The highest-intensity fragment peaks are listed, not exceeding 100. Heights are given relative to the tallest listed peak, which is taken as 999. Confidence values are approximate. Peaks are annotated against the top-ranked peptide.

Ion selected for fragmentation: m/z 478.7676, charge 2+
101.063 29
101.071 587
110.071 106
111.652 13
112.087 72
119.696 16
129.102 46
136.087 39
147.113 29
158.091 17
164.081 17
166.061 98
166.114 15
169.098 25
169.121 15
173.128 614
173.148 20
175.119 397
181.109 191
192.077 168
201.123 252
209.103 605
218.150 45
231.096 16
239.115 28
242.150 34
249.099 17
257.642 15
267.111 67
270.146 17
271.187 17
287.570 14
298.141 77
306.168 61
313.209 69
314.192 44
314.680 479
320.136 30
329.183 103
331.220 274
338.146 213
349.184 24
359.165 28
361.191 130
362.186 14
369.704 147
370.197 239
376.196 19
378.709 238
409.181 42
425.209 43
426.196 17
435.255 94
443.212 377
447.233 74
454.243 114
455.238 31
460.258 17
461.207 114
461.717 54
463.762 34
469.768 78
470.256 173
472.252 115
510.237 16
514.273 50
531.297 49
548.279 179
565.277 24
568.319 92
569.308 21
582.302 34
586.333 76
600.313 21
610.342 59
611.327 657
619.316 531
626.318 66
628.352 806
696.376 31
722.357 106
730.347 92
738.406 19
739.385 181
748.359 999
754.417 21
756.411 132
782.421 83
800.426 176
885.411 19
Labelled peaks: 175.119 (y1); 331.220 (y2); 460.258 (y3); 531.297 (y4); 628.352 (y5); 314.680 (y5^2); 756.411 (y6); 378.709 (y6^2); 435.255 (y7^2); 201.123 (b2); 329.183 (b3); 626.318 (b6); 782.421 (b7); 158.091 (y1-NH3); 313.209 (y2-H2O); 314.192 (y2-NH3); 514.273 (y4-NH3); 257.642 (y4-NH3^2); 610.342 (y5-H2O); 611.327 (y5-NH3); 306.168 (y5-NH3^2); 738.406 (y6-H2O); 739.385 (y6-NH3); 369.704 (y6-H2O^2); 370.197 (y6-NH3^2); 173.128 (a2); 754.417 (a7); 470.256 (precursor-NH3^2); 169.098 (int. PA); 242.150 (int. LQ); 298.141 (int. PAE); 426.196 (int. QPAE); 454.243 (int. PAER); 101.071 (Q immonium); 112.087 (R-NH3 immonium)
Best match: SLQPAERR
Assignment confidence: 99%
Modified residues: none
Chemical formula: C39H69N15O13
Error: +0.8 ppm
Explained intensity: 53%
Cleavages seen: 7 of 7
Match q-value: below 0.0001
Protein: Glutamine--tRNA ligase (glnS, B2UNE7)

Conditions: Sample: Akkermansia muciniphila ATCC BAA-835. Enzyme: trypsin. Fragmentation was carried out by HCD, with Orbitrap Exploris 480 as the instrument.